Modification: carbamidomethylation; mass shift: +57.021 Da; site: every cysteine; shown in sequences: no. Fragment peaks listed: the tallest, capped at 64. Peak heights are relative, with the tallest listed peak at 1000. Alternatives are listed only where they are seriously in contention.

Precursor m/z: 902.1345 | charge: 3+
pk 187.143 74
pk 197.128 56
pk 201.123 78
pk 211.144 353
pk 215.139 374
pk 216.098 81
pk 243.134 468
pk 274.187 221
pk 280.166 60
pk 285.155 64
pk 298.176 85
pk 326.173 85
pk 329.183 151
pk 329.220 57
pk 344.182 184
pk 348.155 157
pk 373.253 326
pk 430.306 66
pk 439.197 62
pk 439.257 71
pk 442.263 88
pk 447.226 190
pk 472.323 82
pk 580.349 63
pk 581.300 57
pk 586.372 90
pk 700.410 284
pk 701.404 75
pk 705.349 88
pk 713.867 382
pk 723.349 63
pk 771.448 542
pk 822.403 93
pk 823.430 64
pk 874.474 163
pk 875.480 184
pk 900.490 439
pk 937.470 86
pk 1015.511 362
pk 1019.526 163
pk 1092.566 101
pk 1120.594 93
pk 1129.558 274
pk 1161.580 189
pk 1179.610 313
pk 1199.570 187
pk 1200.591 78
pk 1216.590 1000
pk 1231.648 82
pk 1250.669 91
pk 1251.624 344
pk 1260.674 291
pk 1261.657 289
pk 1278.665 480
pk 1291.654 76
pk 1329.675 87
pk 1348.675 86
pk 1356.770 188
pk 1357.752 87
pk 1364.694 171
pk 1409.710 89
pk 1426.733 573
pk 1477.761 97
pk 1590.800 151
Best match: LETIGNLVHDSVPISNDEANNVVVR
Reliability: near certain, 99%
Mods: none
Molecular formula: C115H190N34O41
Monoisotopic mass: 2703.3828 Da
Share of listed intensity explained: 68%
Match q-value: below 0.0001
Source protein: serine--tRNA ligase (LOC100806082, I1LBD0)
Protein positions: 105-129
Measured neutral mass: 2703.382 Da
Residues the ladder does not order: L1-E2, I4-D10, V24-R25
Annotated peaks:
- int(VP), 197.128
- int(IS), 201.123
- int(PI), 211.144
- a2, 215.139
- b2, 243.134
- y2, 274.187
- int(PIS-H2O), 280.166
- int(IGN), 285.155
- int(PIS), 298.176
- b3-H2O, 326.173
- b3, 344.182
- y3, 373.253
- int(VHDS), 439.197
- b4-H2O, 439.257
- y4, 472.323
- b11-H2O++, 581.300
- y5, 586.372
- y6, 700.410
- y13-NH3++, 705.349
- y13++, 713.867
- y7, 771.448
- y8, 900.490
- y9, 1015.511
- b10, 1092.566
- y10, 1129.558
- b11-H2O, 1161.580
- b11, 1179.610
- y11-NH3, 1199.570
- y11, 1216.590
- a12, 1250.669
- b12, 1278.665
- y12, 1329.675
- y13-NH3, 1409.710
- y13, 1426.733

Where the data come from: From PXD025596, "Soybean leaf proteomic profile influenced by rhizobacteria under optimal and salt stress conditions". Source organism: Glycine max. Recorded for this sample: material: leaf; setting: growth chamber, vermiculite; time: 28 days after planting. The digesting enzyme was trypsin. The data come from Q Exactive HF.